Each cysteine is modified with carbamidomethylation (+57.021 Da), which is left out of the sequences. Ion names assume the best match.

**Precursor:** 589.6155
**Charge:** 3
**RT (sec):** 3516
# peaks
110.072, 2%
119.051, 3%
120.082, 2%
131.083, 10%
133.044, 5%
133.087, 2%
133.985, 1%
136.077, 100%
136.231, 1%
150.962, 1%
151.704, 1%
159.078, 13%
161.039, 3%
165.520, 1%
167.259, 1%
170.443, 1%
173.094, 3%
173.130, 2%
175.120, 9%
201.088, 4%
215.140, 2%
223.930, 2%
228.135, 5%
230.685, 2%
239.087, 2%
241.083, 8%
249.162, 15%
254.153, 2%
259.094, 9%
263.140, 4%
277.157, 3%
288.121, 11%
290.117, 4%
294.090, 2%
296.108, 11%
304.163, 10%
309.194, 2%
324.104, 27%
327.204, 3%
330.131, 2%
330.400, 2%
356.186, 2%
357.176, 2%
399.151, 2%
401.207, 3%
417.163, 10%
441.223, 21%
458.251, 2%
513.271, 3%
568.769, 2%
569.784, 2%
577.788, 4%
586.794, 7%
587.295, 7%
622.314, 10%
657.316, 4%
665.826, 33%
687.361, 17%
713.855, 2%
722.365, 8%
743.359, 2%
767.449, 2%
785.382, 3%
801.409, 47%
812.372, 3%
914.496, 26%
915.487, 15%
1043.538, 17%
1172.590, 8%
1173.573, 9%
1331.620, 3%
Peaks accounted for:
* 175.120 = y1
* 304.163 = y2
* 441.223 = y3
* 687.361 = y5
* 801.409 = y6
* 401.207 = y6(2+)
* 914.496 = y7
* 1043.538 = y8
* 1172.590 = y9
* 586.794 = y9(2+)
* 622.314 = y10(2+)
* 665.826 = y11(2+)
* 722.365 = y12(2+)
* 324.104 = b2
* 513.271 = y8-18(2+)
* 577.788 = y9-18(2+)
* 657.316 = y11-17(2+)
* 713.855 = y12-17(2+)
* 133.044 = a1
* 296.108 = a2
* 131.083 = int(SA-28)
* 159.078 = int(SA)
* 173.094 = int(AE-28)
* 201.088 = int(AE)
* 228.135 = int(LN)
* 241.083 = int(EE-18)
* 249.162 = int(YL-28)
* 259.094 = int(EE)
* 277.157 = int(YL)
* 288.121 = int(SAE)
* 327.204 = int(LNV)
* 330.131 = int(AEE)
* 417.163 = int(SAEE)
* 110.072 = H immonium
* 120.082 = F immonium
* 136.077 = Y immonium
* 587.295 = y9(2+) isotope
Potential peptides: {"CYLSAEELNVFHER": 0.99}
PTMs: only the fixed ones
Matched intensity: 84%
Bond coverage: 11 of 13
From protein: Guanine deaminase (GDA, Q9Y2T3)
Position in protein: 281-294
Species: Homo sapiens
Measured neutral mass: 1765.825 Da
Residues the ladder does not order: C1-Y2, V10-F11

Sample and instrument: The sample is from Homo sapiens. These are HCD spectra.